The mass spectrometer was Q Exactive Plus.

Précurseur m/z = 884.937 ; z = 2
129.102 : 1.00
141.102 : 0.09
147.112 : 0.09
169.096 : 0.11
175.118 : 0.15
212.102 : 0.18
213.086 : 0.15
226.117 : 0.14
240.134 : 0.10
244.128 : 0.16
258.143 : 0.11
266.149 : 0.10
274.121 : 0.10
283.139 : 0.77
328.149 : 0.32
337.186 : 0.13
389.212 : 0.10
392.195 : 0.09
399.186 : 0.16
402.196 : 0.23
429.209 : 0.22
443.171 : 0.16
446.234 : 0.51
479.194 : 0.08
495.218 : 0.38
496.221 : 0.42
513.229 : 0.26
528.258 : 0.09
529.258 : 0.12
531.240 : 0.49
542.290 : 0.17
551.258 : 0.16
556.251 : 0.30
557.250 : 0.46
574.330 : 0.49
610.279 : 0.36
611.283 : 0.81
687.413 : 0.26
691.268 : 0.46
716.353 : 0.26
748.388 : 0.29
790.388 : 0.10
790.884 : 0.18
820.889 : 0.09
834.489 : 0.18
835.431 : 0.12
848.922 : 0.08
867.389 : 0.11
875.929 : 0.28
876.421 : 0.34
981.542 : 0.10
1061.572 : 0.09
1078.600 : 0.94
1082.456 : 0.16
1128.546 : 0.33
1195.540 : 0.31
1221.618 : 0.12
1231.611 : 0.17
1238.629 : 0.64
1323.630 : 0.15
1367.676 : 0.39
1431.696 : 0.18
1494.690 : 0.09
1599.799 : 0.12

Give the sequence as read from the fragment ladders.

The precursor at m/z 884.937, charge 2+, has a neutral mass of 1767.859 Da.

The y series goes from the C-terminus, and its starting value is water plus a proton (19.018):
y1 147.112: +128.094 = K
y3 389.212: +242.100 = possibly N + Q
y4 446.234: +57.022 = G
y5 574.330: +128.096 = K
y6 687.413: +113.083 = L/I
y7 834.489: +147.076 = F
y8 981.542: +147.053 = F
y9 1078.600: +97.058 = P
y10 1238.629: +160.029 = C(+57.02)
y11 1367.676: +129.047 = E
From the last y ion to the whole peptide (MH+): 401.19 = a gap, left open

Stepping through the b ions from the N-terminus, beginning from a proton (1.007):
b? 402.196: +401.189 = a gap, left open
b? 531.240: +129.044 = E
b? 691.268: +160.028 = C(+57.02)
b? 1082.456: +391.188 = a gap, left open
b? 1195.540: +113.084 = L/I
b? 1323.630: +128.090 = K
b? 1494.690: +171.060 = possibly G + N
MH+ - H2O - last b ion: 256.17 = possibly K + Q

b 1494.690 plus y 389.212 differs from the neutral mass plus two protons by 114.03 = N
b 1494.690 plus y 147.112 differs from the neutral mass plus two protons by 128.07 = Q

The steps fix {401.189}EC(+57.02)PFFLKGNQK, where a mass stands for residues that they leave open. Read L as L or I.

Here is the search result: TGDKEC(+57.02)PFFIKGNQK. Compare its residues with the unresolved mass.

TGDK weighs 401.191, for the gap of 401.189.
The whole peptide comes to 1767.861 Da, against 1767.859 measured.

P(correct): 99%
Ions assigned:
129.102: y1-H2O
147.112: y1
244.128: internal DK
258.143: y2-NH3
389.212: y3
392.195: internal PFF
402.196: b4
429.209: y4-NH3
446.234: y4
513.229: b5-H2O
531.240: b5
574.330: y5
687.413: y6
691.268: b6
748.388: y12++
834.489: y7
875.929: p-H2O++
876.421: p-NH3++
981.542: y8
1061.572: y9-NH3
1078.600: y9
1082.456: b9
1195.540: b10
1221.618: y10-NH3
1238.629: y10
1323.630: b11
1367.676: y11
1494.690: b13